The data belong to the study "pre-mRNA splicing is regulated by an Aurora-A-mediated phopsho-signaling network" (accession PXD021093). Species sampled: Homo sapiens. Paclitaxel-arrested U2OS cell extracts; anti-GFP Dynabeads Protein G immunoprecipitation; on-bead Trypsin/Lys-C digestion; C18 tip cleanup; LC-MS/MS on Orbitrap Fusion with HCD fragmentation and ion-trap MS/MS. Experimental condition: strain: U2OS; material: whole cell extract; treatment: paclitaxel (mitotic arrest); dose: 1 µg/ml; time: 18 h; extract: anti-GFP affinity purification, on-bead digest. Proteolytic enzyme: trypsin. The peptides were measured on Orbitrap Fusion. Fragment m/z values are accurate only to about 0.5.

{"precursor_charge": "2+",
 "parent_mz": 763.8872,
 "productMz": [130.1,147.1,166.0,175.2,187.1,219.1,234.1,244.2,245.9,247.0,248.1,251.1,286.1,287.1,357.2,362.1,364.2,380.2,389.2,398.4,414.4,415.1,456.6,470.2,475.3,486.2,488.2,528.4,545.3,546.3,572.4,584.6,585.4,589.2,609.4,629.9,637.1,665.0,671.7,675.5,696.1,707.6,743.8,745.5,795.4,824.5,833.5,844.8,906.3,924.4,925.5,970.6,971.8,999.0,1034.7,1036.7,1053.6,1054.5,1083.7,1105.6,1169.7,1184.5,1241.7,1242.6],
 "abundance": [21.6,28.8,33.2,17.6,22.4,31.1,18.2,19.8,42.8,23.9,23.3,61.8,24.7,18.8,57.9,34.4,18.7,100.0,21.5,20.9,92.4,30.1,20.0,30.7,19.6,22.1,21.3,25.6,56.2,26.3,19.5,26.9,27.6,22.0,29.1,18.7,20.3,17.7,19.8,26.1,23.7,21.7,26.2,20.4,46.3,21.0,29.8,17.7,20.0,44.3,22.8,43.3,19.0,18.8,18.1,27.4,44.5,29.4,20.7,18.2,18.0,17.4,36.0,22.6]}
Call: IHELHFM(ox)DELVK [very high, 99%]
Modifications: oxidation on M7
Formula: C69H107N17O20S
Calculated monoisotopic mass: 1525.7599 Da
Share of listed intensity explained: 23%
Bond coverage: 7 of 11
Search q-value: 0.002
Organism: Homo sapiens
Observed mass: 1525.760 Da
Fragment assignments:
* 147.1 = y1
* 488.2 = y4
* 707.6 = y11++
* 251.1 = b2
* 380.2 = b3
* 389.2 = b6++
* 924.4 = b7
* 130.1 = y1-NH3
* 362.1 = b3-H2O
* 475.3 = b4-H2O
* 906.3 = b7-H2O
* 925.5 = b7 iso1